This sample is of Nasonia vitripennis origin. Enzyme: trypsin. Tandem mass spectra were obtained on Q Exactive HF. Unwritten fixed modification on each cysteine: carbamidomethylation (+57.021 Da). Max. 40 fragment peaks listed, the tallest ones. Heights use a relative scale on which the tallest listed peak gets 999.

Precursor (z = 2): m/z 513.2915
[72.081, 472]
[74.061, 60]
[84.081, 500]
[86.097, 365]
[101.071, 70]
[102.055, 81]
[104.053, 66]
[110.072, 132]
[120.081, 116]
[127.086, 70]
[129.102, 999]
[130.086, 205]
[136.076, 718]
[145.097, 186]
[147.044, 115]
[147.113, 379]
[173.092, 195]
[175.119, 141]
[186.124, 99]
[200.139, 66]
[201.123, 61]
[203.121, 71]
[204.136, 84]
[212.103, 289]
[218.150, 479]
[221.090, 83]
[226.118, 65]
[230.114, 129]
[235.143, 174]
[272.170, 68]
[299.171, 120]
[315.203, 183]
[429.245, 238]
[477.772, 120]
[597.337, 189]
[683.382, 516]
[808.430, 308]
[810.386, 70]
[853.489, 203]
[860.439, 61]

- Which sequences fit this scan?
  ATGLPRPDAK [near certain]

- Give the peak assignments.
  * 147.113 = y1
* 218.150 = y2
* 683.382 = y6
* 853.489 = y8
* 477.772 = y9++
* 173.092 = b2
* 230.114 = b3
* 808.430 = b8
* 129.102 = y1-H2O
* 130.086 = y1-NH3
* 200.139 = y2-H2O
* 201.123 = y2-NH3
* 212.103 = b3-H2O
* 145.097 = a2
* 74.061 = imm. T
* 84.081 = imm. K-NH3
* 86.097 = imm. L/I

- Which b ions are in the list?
  b2, b3 and b8.